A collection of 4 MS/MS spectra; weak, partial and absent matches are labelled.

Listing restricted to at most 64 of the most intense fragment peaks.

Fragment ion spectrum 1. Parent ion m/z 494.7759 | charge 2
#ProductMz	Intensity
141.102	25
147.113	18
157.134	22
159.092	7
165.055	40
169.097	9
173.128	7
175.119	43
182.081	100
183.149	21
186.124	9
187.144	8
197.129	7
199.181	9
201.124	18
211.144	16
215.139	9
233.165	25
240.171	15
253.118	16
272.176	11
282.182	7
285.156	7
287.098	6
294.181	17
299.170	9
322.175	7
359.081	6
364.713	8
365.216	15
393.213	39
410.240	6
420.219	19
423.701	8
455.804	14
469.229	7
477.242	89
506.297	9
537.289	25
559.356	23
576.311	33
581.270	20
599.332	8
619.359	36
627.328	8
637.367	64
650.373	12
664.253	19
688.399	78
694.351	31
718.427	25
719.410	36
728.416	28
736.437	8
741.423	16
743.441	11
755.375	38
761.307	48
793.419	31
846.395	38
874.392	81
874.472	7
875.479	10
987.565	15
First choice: QPLALNVAY 99%
Elemental formula: C46H73N11O13
Precursor mass error: -1.7 ppm
Stretches of unproven order: Q1-A4, L5-N6
Annotated peaks: 182.081 y1, 253.118 y2, 282.182 int PLA, 285.156 int NVA, 299.170 int ALN, 322.175 b3-NH3, 393.213 b4-NH3, 410.240 b4, 506.297 b5-NH3, 619.359 b6-H2O, 637.367 b6, 718.427 b7-H2O, 719.410 b7-NH3, 736.437 b7

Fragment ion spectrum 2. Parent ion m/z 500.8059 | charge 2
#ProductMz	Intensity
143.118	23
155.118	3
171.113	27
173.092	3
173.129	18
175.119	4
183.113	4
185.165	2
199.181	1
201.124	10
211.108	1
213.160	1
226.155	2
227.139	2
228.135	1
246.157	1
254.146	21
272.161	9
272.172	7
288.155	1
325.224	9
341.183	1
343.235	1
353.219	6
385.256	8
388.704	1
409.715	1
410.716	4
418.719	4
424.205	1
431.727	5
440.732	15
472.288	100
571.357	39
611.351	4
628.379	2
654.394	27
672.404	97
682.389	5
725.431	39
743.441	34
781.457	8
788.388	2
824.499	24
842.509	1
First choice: unidentified

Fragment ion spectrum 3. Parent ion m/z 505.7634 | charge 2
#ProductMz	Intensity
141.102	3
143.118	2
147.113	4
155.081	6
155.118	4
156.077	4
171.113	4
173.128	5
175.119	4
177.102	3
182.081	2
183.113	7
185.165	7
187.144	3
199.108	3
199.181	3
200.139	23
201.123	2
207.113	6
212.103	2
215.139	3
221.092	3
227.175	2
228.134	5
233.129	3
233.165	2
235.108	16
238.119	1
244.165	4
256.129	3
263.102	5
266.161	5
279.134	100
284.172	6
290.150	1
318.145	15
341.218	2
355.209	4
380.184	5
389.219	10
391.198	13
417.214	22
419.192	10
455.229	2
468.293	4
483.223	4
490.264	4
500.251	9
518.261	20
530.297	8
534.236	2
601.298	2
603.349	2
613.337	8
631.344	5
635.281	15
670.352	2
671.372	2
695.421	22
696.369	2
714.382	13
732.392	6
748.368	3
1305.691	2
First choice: TPGYVITPY 99%
Elemental formula: C49H71N9O14
Precursor mass error: +0.2 ppm
Stretches of unproven order: T1-P2
Annotated peaks: 155.081 int PG, 171.113 a2, 182.081 y1, 187.144 int IT-CO, 199.108 b2, 215.139 int IT, 221.092 int GY, 228.134 a3, 238.119 b3-H2O, 256.129 b3, 279.134 y2, 318.145 int PGY, 380.184 y3, 391.198 a4, 417.214 int PGYV, 419.192 b4, 490.264 a5, 500.251 b5-H2O, 518.261 b5, 530.297 int PGYVI, 603.349 a6, 613.337 b6-H2O, 631.344 b6, 714.382 b7-H2O, 732.392 b7

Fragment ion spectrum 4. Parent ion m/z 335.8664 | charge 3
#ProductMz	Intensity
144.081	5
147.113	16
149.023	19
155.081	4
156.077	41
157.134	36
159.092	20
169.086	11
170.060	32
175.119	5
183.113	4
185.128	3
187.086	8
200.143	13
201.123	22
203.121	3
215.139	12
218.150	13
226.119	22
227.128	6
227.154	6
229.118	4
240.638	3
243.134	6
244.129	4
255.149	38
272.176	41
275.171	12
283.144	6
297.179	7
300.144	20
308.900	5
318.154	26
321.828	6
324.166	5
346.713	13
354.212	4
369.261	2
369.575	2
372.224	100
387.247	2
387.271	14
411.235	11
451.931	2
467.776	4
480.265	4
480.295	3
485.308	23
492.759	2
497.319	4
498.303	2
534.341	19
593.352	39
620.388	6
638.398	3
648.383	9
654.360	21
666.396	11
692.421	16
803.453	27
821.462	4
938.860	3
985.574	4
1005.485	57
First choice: ALEVIRPAH 99%
Elemental formula: C45H76N14O12
Precursor mass error: +0.7 ppm
Stretches of unproven order: P7-A8
Annotated peaks: 156.077 y1, 157.134 a2, 185.128 b2, 240.638 y4^2, 297.179 y5^2, 324.166 y3, 346.713 y6^2, 369.261 int VIR, 411.235 y7^2, 467.776 y8^2, 480.265 y4, 498.303 int EVIR, 593.352 y5, 692.421 y6, 803.453 y7-H2O, 821.462 y7

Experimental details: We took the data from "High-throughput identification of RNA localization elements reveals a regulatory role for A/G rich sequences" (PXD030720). The sample derives from Mus musculus. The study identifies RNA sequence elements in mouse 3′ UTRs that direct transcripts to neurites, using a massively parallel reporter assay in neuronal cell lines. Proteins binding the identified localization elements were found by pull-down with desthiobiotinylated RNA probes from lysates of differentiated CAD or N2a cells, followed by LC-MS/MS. Desthiobiotinylated in vitro transcribed RNA probes on streptavidin beads incubated with differentiated CAD or N2a cell lysate; eluates TCA-precipitated, microwave-assisted trypsin digestion; nanoAcquity UPLC with Q Exactive, HCD; MaxQuant label-free. Experimental condition: material: RNA pull-down eluate from differentiated neuronal cell lysate; extract: desthiobiotinylated RNA affinity purification. The digesting enzyme was trypsin. The data come from Q Exactive HF. Charge deconvolution was applied to those fragments whose charge was readable.